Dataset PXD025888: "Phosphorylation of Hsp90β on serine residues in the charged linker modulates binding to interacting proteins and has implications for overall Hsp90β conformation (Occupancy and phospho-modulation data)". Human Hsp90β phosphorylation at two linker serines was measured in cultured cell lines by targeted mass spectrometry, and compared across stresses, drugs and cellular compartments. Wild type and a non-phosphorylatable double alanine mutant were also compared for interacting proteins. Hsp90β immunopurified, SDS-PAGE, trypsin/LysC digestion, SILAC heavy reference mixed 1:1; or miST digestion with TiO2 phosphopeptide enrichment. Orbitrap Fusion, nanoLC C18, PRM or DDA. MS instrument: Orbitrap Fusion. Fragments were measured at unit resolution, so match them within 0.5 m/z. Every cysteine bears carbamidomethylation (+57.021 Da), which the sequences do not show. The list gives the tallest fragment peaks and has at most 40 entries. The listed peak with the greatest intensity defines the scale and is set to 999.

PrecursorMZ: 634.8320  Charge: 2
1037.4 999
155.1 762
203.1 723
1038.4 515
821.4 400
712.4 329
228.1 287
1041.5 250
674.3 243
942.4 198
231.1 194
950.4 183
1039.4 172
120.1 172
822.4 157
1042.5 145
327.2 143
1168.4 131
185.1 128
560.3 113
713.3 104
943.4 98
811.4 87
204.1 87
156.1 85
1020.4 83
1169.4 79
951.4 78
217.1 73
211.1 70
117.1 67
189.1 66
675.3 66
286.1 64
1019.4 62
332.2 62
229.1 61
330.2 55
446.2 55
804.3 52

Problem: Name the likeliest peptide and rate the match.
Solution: VQVMVPEAETR(+10), 99%

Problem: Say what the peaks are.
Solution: y6+ = 712.4; b2+ = 228.1; y9+ = 1041.5; y8+ = 942.4; y9+ isotope = 1042.5; b3+ = 327.2; y1+ = 185.1; y6+ isotope = 713.3; y8+ isotope = 943.4; y7+ = 811.4; b2-NH3+ = 211.1; y2+ = 286.1

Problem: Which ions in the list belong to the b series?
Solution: b2 and b3.